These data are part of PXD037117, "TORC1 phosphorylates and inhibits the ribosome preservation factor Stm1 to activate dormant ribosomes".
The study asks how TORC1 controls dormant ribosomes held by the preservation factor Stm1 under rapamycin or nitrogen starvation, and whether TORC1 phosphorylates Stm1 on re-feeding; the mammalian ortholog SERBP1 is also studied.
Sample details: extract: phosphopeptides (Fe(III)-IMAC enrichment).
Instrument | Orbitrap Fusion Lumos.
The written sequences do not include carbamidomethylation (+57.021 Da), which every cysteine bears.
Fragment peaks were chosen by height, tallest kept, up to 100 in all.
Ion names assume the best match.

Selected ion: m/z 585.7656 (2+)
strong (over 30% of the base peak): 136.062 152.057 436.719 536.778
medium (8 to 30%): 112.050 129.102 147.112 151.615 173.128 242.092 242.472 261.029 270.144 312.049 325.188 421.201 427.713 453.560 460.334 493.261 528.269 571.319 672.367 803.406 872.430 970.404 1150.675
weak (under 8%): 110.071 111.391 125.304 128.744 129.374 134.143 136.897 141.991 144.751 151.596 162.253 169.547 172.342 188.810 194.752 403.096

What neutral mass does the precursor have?
Subtract 1.00728 from the m/z and multiply the result by 2: 1169.517 Da.

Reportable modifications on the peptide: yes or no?
Yep: phosphorylation on S3.

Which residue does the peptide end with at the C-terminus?
K, lysine.

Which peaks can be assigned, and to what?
[(147.112, "y1 +K"), (571.319, "y5"), (672.367, "y6 +T"), (803.406, "y7 +M"), (970.404, "y8 +S(ph)"), (129.102, "y1-H2O"), (872.430, "y8-H3PO4"), (436.719, "y8-H3PO4^2"), (493.261, "y9-H3PO4^2"), (270.144, "b3-H3PO4"), (173.128, "a2"), (536.778, "prec-H3PO4^2"), (110.071, "imm H")]

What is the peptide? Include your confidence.
#1 SLS(ph)MTSSLHK 0.99